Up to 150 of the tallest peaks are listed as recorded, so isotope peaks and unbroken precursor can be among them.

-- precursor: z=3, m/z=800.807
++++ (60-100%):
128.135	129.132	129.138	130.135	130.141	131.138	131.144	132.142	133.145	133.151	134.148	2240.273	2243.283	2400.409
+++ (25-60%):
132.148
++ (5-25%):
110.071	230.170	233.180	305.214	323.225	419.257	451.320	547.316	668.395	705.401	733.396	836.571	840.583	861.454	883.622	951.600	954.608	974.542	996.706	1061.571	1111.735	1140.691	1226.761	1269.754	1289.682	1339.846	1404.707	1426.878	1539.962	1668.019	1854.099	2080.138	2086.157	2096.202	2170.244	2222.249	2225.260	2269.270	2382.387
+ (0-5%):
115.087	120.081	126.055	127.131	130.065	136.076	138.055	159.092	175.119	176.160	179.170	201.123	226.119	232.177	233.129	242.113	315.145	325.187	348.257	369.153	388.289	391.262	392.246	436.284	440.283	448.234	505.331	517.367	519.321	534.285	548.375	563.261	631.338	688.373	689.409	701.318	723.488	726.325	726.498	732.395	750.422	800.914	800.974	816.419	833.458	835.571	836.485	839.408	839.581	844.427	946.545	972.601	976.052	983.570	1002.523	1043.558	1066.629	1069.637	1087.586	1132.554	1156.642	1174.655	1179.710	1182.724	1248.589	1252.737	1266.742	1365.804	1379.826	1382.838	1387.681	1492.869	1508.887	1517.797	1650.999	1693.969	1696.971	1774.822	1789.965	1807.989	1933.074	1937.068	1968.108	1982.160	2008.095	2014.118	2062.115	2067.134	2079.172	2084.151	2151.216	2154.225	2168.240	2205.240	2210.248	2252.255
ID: [+304.2071]-NQWQLSLDDLK[+304.2071]K[+304.2071] - high, 99%
Elemental formula: C90[13C]21H181N21[15N]6O30; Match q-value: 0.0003; Protein match: 2',3'-cyclic-nucleotide 3'-phosphodiesterase (Cnp, P13233); Location: 164-175; Measured neutral mass: 2399.399 Da; Residues whose order the peaks leave open: none
Matched peaks: reporter ion = 127.131, reporter ion = 128.135, reporter ion = 129.132, reporter ion = 129.138, reporter ion = 130.135, reporter ion = 130.141, reporter ion = 131.138, reporter ion = 131.144, reporter ion = 132.142, reporter ion = 132.148, reporter ion = 133.145, reporter ion = 133.151, reporter ion = 134.148, immonium W = 159.092, whole tag = 305.214, a1 = 391.262, b1 = 419.257, y1 = 451.320, a2 = 519.321, b2 = 547.316, a3 = 705.401, b3 = 733.396, a4 = 833.458, b4-NH3 = 844.427, b4 = 861.454, y2 = 883.622, a5 = 946.545, b5 = 974.542, y3 = 996.706, b6-H2O = 1043.558, b6 = 1061.571, y4 = 1111.735, b7-H2O = 1156.642, b7 = 1174.655, y5 = 1226.761, b8 = 1289.682, y6 = 1339.846, b9-NH3 = 1387.681, b9 = 1404.707, y7 = 1426.878, b10 = 1517.797, y8 = 1539.962, y9-NH3 = 1650.999, y9 = 1668.019, y10 = 1854.099, b11-NH3 = 1933.074, y11 = 1982.160, parent = 2400.409

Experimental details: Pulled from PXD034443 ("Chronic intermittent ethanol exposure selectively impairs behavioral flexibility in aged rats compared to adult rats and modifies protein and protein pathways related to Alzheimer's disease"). Origin (species): Rattus norvegicus. Sample details: material: hippocampus; time: aged (70 weeks old at start); tmt mix: ethanol gavage and water gavage rats; fraction: 15. Peptides were generated by digestion with trypsin. The experiment used Q Exactive HF as its mass spectrometer.